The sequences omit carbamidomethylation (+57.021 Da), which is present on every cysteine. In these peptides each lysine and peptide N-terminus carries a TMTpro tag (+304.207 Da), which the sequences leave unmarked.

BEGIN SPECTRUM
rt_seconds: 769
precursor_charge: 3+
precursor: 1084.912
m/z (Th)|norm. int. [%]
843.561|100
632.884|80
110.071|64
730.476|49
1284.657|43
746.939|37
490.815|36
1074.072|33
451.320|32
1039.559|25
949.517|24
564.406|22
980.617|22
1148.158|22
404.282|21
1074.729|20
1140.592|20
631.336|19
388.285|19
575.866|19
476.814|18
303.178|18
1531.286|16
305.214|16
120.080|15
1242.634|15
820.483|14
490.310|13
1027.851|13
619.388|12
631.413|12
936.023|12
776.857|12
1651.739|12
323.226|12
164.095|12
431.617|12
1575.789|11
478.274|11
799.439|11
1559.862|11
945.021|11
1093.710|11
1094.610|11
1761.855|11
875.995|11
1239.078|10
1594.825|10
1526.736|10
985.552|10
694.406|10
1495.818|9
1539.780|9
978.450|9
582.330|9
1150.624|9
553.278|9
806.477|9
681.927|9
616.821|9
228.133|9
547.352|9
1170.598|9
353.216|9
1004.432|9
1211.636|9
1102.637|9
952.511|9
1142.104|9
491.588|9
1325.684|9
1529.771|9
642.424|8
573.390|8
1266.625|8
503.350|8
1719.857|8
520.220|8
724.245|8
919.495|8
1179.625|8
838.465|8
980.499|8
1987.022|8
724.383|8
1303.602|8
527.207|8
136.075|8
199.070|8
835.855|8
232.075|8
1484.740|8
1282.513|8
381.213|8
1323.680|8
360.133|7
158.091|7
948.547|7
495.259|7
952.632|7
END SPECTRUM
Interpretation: VVAGVLHLGNIDFEEAGSTSGGCNLK (99%)
Modified residues: only the fixed ones; Chemical formula: C129[13C]14H232N34[15N]4O45S; Calculated mass: 3251.7106 Da; Explained intensity: 51%; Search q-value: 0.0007; Protein match: Unconventional myosin-VI (MYO6, Q9UM54); Organism: Homo sapiens
Peak labels: H immonium at 110.071 | F immonium at 120.080 | int. NI at 228.133 | intact tag at 305.214 | b1 at 404.282 | y1 at 451.320 | b7 2+ at 490.815 | b2 at 503.350 | b8 2+ at 547.352 | y2 at 564.406 | b9 2+ at 575.866 | b4 at 631.413 | b10 2+ at 632.884 | b5 at 730.476 | b12 2+ at 746.939 | b13 2+ at 820.483 | y4 at 838.465 | b6 at 843.561 | b14-H2O 2+ at 875.995 | b15 2+ at 949.517 | y6 at 952.511 | b7 at 980.617 | y7 at 1039.559 | b8 at 1093.710 | y8 at 1140.592 | b20-H2O 2+ at 1142.104 | b21-H2O 2+ at 1170.598 | b21 2+ at 1179.625 | y10-H2O at 1266.625 | y10 at 1284.657 | y12 at 1484.740

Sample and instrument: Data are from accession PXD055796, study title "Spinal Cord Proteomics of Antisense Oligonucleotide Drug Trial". The sample was prepared from Homo sapiens. Digest: trypsin. The measurements used Orbitrap Astral as the mass spectrometer and HCD for fragmentation.